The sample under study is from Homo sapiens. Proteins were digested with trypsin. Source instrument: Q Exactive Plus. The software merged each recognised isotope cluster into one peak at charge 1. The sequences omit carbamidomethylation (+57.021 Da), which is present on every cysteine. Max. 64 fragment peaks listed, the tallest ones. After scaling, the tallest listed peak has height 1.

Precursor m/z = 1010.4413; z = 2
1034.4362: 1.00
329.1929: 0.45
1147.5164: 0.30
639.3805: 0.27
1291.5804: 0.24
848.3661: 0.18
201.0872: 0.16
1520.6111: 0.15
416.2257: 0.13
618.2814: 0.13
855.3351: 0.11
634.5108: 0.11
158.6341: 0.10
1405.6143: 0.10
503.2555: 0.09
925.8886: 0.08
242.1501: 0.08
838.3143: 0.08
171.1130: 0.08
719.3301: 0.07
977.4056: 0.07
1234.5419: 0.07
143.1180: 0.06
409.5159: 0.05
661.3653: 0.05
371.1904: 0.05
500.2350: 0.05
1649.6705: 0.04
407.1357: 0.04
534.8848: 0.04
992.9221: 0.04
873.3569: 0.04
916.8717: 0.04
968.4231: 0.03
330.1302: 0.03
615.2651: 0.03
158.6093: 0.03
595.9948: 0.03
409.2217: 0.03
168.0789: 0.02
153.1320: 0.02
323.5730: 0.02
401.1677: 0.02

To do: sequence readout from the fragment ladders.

Precursor (2+) at m/z 1010.4413: neutral mass 2018.868 Da.

Take water plus a proton (19.018) as the start and read the y series from the C-terminus:
y? 329.1929: +310.1751 = a gap that this step does not resolve
y? 416.2257: +87.0328 = S
y? 503.2555: +87.0298 = S
y? 618.2814: +115.0259 = D
y? 719.3301: +101.0487 = T
y? 848.3661: +129.0360 = E
y? 977.4056: +129.0395 = E
y? 1034.4362: +57.0306 = G
y? 1147.5164: +113.0802 = L/I
y? 1234.5419: +87.0255 = S
y? 1291.5804: +57.0385 = G
y? 1405.6143: +114.0339 = N
y? 1649.6705: +244.0562 = tentatively D + E, order unknown
Step from the last y ion to MH+: 370.20 = a gap that this step does not resolve

b series from the N-terminal end, starting value H+ (1.007):
b2 171.1130: +170.1057 = tentatively A + V, or G + L/I, order unknown
b3 242.1501: +71.0371 = A
b4 371.1904: +129.0403 = E
b5 500.2350: +129.0446 = E
b6 615.2651: +115.0301 = D
b? 873.3569: +258.0918 = maybe E + E

Putting the steps together: <gap 170.1057>AEEDNGSLGEETDSS<gap 310.1751>. This is not a full sequence. L = Leu or Ile.

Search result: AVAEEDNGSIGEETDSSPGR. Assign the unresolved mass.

170.1057 Da is AV, whose residues add up to 170.106.
310.1751 Da is PGR, whose residues add up to 310.175.
Whole peptide: calculated 2018.866 Da, measured 2018.868.

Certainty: confident
Identified fragments: y3+ +PGR = 329.1929, y4+ +S = 416.2257, y5+ +S = 503.2555, y6+ +D = 618.2814, y7+ +T = 719.3301, y8+ +E = 848.3661, y9+ +E = 977.4056, y10+ +G = 1034.4362, y11+ +I = 1147.5164, y12+ +S = 1234.5419, y13+ +G = 1291.5804, y14+ +N = 1405.6143, y16+ +ED = 1649.6705, b2+ +AV = 171.1130, b3+ +A = 242.1501, b4+ +E = 371.1904, b5+ +E = 500.2350, b6+ +D = 615.2651, b9+ +NGS = 873.3569, y18-NH3++ = 916.8717, b9-H2O+ = 855.3351, b10-H2O+ = 968.4231, a2+ = 143.1180, int(AE) = 201.0872, int(AEE) = 330.1302